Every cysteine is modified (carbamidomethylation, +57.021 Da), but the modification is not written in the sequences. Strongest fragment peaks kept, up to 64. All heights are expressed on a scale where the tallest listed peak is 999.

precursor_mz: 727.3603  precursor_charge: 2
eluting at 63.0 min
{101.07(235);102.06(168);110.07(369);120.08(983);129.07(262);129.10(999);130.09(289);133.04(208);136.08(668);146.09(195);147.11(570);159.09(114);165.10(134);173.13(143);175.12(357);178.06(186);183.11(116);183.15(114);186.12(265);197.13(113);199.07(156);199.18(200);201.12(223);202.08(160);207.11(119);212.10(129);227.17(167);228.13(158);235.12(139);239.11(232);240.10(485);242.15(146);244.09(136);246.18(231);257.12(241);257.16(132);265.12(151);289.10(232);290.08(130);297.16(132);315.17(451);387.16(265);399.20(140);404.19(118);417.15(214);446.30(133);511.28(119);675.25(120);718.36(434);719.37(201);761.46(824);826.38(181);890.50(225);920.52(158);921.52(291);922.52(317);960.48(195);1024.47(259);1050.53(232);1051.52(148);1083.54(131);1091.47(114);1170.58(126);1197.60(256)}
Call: QQFCEPFATVVK, probability 0.99
Monoisotopic mass: 1452.7071 Da
Precursor error: -0.7 ppm
Measured neutral mass: 1452.706 Da
Stretches of unproven order: P6-A8, T9-V10
Explained peaks: a1 101.07, imm E 102.06, imm F 120.08, y1-H2O 129.10, y1-NH3 130.09, imm C(cam) 133.04, y1 147.11, b2-H2O 239.11, b2-NH3 240.10, y2 246.18, b2 257.12, b3-NH3 387.16, b3 404.19, y4 446.30, b5-H2O 675.25, precursor-H2O++ 718.36, y7 761.46, y8 890.50, y9 1050.53, b9-H2O 1091.47, y10 1197.60

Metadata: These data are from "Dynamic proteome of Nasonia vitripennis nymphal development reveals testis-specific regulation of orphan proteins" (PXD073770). Organism(s): Nasonia vitripennis. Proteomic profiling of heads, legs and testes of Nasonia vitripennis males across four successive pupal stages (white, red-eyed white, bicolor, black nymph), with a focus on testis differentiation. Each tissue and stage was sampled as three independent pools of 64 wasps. Protease for the digest: trypsin. Source instrument: Q Exactive HF.